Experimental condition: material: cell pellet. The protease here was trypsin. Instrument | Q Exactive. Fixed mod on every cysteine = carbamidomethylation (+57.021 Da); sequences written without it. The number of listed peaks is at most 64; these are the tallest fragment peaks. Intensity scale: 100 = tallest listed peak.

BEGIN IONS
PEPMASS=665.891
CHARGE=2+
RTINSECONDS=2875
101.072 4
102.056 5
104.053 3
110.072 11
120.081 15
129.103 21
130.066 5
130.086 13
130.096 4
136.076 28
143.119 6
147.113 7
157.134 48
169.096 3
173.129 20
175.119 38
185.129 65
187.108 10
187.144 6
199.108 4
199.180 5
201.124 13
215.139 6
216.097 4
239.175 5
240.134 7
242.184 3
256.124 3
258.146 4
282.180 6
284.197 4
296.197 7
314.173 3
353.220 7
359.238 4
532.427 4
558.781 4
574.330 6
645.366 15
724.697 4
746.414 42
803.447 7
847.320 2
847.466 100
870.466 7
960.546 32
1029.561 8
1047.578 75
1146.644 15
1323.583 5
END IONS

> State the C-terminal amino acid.
Arginine, i.e. R.

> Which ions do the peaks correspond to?
175.119: y1
359.238: y3
574.330: y5
645.366: y6
746.414: y7
847.466: y8
960.546: y9
1047.578: y10
1146.644: y11
185.129: b2
284.197: b3
1029.561: y10-H2O
353.220: b4-H2O
157.134: a2
169.096: internal VS-H2O
173.129: internal SL-CO
187.108: internal VS
187.144: internal LT-CO
201.124: internal SL
215.139: internal LT
216.097: internal NT
240.134: internal AVS-H2O
258.146: internal AVS

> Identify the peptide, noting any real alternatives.
LAVSLTTANTALR (confidence 0.99)